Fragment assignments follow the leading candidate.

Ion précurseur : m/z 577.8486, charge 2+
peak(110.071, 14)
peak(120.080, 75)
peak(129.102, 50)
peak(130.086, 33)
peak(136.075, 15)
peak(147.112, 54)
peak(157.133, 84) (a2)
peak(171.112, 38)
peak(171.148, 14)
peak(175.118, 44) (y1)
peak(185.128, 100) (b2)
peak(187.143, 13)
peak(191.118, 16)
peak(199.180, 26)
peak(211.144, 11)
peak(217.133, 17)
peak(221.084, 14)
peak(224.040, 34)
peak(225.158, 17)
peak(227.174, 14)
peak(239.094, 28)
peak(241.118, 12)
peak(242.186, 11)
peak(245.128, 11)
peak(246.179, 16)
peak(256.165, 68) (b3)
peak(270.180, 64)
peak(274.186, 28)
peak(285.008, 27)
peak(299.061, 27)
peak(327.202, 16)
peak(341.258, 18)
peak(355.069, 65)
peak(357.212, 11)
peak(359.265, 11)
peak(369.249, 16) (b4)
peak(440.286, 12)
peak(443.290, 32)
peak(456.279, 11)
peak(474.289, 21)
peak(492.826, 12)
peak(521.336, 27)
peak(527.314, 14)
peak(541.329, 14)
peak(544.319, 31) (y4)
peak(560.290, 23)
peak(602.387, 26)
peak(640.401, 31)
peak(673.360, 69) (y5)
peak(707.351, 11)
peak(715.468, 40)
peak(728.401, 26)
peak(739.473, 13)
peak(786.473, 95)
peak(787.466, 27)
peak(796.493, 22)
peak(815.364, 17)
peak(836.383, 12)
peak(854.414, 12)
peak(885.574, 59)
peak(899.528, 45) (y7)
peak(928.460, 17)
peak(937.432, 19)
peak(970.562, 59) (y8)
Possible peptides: {"ALALLEQQLR": "99%"}
Modifications: none
Molecular formula: C51H91N15O15
Precursor error: +0.6 ppm
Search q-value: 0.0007

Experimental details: The protein sample was treated with trypsin for digestion. MS used: Q Exactive HF.